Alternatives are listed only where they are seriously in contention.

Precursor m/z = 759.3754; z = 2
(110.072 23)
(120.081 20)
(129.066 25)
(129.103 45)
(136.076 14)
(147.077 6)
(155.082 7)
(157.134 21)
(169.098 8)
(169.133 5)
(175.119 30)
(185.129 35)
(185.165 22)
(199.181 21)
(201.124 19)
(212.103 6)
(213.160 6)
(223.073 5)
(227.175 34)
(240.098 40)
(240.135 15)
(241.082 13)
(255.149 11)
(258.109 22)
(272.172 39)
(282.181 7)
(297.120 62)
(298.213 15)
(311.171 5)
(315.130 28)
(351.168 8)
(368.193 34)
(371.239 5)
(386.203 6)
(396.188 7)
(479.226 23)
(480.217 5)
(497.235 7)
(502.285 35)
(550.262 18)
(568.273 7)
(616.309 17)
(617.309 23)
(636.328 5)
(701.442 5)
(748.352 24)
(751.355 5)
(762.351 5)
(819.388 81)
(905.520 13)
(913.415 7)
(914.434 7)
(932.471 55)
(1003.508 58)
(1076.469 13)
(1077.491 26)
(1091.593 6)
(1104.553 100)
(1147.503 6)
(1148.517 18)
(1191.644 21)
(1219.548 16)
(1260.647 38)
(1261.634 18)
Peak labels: 1104.553 [y_10], 819.388 [y_7], 297.120 [b_3-18], 1003.508 [y_9], 932.471 [y_8], 240.098 [b_2-18], 272.172 [y_2], 1260.647 [y_12], 185.129 [AI internal], 502.285 [y_4], 175.119 [y_1], 315.130 [b_3], 748.352 [y_6], 617.309 [y_5], 258.109 [b_2], 157.134 [AI-28 internal], 201.124 [VT internal], 241.082 [b_2-17], 255.149 [y_2-17], 497.235 [b_5-18], 396.188 [b_4-18], 568.273 [b_6-18], 386.203 [QGVT internal], 371.239 [y_3]
Call: EQGVTAIAMDMVPR
Estimated probability: 99%
Modifications: none | Formula: C63H108N18O21S2 | Monoisotopic mass: 1516.7378 Da | Precursor mass error: -1.0 ppm | Explained intensity: 58% | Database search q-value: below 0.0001 | Protein match: NAD(P) transhydrogenase subunit alpha (Pden_4048, A1B9C0) | Position in protein: 109-122 | Taxon: Paracoccus denitrificans | Precursor neutral mass: 1516.736 Da | Residues whose order the peaks leave open: E1-Q2

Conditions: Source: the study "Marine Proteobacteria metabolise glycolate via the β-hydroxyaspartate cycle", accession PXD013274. Organism(s): Paracoccus denitrificans PD1222. Digestion: trypsin. The instrument used was Q Exactive.